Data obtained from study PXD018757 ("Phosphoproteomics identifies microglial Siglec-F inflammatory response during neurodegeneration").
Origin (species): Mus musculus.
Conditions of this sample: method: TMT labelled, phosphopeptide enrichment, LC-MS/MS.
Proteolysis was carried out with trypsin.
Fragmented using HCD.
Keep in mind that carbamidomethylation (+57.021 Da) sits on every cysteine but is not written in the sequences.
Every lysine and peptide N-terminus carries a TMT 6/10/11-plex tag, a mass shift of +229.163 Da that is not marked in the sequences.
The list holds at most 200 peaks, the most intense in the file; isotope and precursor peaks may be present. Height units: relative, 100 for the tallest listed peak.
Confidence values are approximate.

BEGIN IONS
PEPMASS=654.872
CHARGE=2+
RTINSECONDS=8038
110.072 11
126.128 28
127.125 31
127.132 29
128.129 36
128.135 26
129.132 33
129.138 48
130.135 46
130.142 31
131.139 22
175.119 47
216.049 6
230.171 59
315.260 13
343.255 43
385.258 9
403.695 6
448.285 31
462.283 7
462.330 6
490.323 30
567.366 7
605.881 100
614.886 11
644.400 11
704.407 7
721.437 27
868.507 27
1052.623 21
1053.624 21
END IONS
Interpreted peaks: 175.119 is y1 +R | 385.258 is y3 +PL | 343.255 is b1 +I | 490.323 is b2 +F | 644.400 is b4 +PG | 567.366 is y5-H3PO4 | 721.437 is y7-H3PO4 | 868.507 is y8-H3PO4 | 315.260 is a1 | 462.330 is a2 | 605.881 is precursor-H3PO4 2+ | 230.171 is tag ion | 126.128 is reporter ion | 127.125 is reporter ion | 127.132 is reporter ion | 128.129 is reporter ion | 128.135 is reporter ion | 129.132 is reporter ion | 129.138 is reporter ion | 130.135 is reporter ion | 130.142 is reporter ion | 131.139 is reporter ion
Plausible peptides: {"IFPGLS(+79.97)PLR": "99%"}
Molecular formula: C56[13C]4H99N13[15N]O16P
Explained intensity: 85%
Backbone bonds with an ion: 5 of 8
Protein match: F-actin-uncapping protein LRRC16A (Carmil1, Q6EDY6)
Position in protein: 117-125
Precursor neutral mass: 1307.729 Da
Order not shown by the fragments: P3-G4, L5-S6, P7-L8